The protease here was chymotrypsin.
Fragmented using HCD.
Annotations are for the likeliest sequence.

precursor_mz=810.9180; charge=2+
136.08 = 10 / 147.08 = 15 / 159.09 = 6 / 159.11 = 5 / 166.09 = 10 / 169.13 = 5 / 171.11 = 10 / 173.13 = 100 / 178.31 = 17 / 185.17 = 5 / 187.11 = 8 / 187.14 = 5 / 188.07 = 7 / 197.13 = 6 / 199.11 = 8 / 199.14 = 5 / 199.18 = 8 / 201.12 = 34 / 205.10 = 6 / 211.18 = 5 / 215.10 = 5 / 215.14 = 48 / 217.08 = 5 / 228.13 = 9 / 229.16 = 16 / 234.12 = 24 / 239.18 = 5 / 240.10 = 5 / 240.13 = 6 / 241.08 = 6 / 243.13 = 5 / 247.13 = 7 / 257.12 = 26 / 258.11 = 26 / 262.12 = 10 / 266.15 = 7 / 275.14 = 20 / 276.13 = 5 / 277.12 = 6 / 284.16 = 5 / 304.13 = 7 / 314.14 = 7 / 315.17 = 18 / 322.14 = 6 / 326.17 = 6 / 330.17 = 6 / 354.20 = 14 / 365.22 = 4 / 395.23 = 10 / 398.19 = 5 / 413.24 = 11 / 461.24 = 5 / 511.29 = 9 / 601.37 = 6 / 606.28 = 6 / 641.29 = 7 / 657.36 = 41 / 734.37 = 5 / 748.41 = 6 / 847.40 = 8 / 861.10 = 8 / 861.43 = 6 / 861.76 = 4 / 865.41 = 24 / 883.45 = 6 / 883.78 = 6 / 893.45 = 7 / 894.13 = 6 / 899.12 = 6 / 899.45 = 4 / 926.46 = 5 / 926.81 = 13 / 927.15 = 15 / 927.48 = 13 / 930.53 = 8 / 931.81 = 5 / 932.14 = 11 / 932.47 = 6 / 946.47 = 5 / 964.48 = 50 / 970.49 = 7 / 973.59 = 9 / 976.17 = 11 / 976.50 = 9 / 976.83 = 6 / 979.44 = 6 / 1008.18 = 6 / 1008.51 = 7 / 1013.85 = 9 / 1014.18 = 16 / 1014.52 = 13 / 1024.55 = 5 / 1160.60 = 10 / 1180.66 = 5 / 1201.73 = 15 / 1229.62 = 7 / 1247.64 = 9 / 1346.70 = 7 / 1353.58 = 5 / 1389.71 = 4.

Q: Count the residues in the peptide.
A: The peptide has 14 residues.

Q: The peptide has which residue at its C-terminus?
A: Glutamine, written Q.

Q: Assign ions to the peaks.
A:
  147.08 y1+
  275.14 y2+
  461.24 y4+
  657.36 y6+
  217.08 b2+
  330.17 b3+
  606.28 b5+
  734.37 b6+
  865.41 b7+
  964.48 b8+
  1160.60 b10+
  1247.64 b11+
  1346.70 b12+
  257.12 y2-H2O+
  258.11 y2-NH3+
  847.40 b7-H2O+
  946.47 b8-H2O+
  1229.62 b11-H2O+
  266.15 int. PVS-H2O
  284.16 int. PVS
  315.17 int. SVQ
  511.29 int. PVSVQ

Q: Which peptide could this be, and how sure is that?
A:
1) TDLFEKMVPVSVQQ 0.99

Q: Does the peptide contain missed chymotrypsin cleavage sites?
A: The missed-cleavage count is 2, with no cut after L3 and F4.

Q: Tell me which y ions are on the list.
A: y1, y2, y4 and y6.

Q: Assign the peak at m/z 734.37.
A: Ion b6+ is the peak at m/z 734.37: the first 6 residues (TDLFEK), charge 1+.

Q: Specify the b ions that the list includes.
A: b2, b3, b5, b6, b7, b8, b10, b11 and b12.